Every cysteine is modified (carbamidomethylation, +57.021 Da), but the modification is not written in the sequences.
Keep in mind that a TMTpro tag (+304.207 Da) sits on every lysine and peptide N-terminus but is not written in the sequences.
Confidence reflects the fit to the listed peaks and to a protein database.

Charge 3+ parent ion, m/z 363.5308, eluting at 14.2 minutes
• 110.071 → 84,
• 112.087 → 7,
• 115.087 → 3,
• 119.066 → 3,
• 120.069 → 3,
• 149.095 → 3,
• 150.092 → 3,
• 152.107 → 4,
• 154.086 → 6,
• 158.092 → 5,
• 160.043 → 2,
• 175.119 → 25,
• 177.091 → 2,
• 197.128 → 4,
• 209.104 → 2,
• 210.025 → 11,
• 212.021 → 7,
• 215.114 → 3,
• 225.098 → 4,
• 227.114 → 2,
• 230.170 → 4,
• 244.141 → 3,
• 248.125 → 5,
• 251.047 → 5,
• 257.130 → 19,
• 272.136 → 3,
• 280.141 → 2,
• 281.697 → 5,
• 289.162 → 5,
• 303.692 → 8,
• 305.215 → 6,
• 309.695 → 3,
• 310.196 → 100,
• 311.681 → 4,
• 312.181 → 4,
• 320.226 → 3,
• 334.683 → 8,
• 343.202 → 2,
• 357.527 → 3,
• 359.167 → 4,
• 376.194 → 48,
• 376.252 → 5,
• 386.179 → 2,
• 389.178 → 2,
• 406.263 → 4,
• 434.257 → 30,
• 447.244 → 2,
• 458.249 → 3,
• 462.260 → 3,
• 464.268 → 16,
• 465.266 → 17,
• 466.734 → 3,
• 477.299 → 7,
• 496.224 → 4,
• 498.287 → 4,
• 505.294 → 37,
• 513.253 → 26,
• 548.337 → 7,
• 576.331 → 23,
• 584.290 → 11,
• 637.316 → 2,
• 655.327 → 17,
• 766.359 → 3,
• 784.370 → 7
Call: EAAHSNR
Conf.: 0.99
Runners-up: n/a
Modified residues: only the fixed ones
Chemical formula: C38[13C]7H74N14[15N]2O15
Calculated mass: 1087.5695 Da
Mass error: +1.0 ppm
Share of listed intensity explained: 59%
Backbone bonds with an ion: 6 of 6
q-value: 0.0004
Protein: Delta-1-pyrroline-5-carboxylate synthase (Aldh18a1, Q9Z110)
Neutral mass: 1087.571 Da
Order not fixed by the main ion series: none
Peak labels:
  175.119 y1
  289.162 y2
  376.194 y3
  513.253 y4
  257.130 y4^2
  584.290 y5
  655.327 y6
  434.257 b1
  505.294 b2
  576.331 b3
  158.092 y1-17
  272.136 y2-17
  359.167 y3-17
  496.224 y4-17
  248.125 y4-18^2
  637.316 y6-18
  406.263 a1
  477.299 a2
  548.337 a3
  357.527 p-18^3
  209.104 internal-AH
  225.098 internal-HS
  280.141 internal-AAH
  110.071 imm. H
  112.087 imm. R-17
  305.215 intact tag

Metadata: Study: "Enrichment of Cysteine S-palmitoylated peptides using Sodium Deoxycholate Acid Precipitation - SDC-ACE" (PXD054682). Organisms in this study: Acyrthosiphon pisum and Mus musculus. The peptides come from proteins digested with trypsin. Ion dissociation was performed by HCD.